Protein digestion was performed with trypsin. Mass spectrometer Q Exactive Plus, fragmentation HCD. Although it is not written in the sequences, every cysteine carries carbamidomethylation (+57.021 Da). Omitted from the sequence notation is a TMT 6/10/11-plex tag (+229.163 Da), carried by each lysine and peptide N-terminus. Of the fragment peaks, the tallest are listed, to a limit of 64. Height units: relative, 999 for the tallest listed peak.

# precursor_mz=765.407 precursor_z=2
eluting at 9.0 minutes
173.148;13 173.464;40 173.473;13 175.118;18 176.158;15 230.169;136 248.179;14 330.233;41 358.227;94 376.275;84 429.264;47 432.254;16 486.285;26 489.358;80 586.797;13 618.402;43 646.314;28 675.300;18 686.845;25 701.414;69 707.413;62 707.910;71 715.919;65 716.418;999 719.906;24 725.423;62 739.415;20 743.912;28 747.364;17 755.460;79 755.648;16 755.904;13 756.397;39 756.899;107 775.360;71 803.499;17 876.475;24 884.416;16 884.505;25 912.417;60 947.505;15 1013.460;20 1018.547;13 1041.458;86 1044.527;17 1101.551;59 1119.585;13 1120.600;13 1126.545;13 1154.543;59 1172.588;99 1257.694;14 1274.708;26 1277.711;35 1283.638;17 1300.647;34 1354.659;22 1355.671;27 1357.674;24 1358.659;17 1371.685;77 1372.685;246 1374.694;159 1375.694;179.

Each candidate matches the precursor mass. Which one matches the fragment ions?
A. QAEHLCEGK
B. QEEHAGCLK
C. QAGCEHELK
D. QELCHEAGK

The answer is C. Matched ions (b and y): 7 for A, 7 for B, 17 for C and 5 for D.

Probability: 0.99
Peaks accounted for: cleaved tag (230.169) | a1 (330.233) | b1 (358.227) | y1 (376.275) | b2 (429.264) | b3 (486.285) | y2 (489.358) | y8(2+) (586.797) | y3 (618.402) | b4 (646.314) | a5 (747.364) | y4 (755.460) | precursor-H2O(2+) (756.397) | precursor-NH3(2+) (756.899) | b5 (775.360) | a6 (884.416) | y5 (884.505) | b6 (912.417) | a7 (1013.460) | b7 (1041.458) | y6 (1044.527) | y7 (1101.551) | a8 (1126.545) | b8 (1154.543) | y8 (1172.588)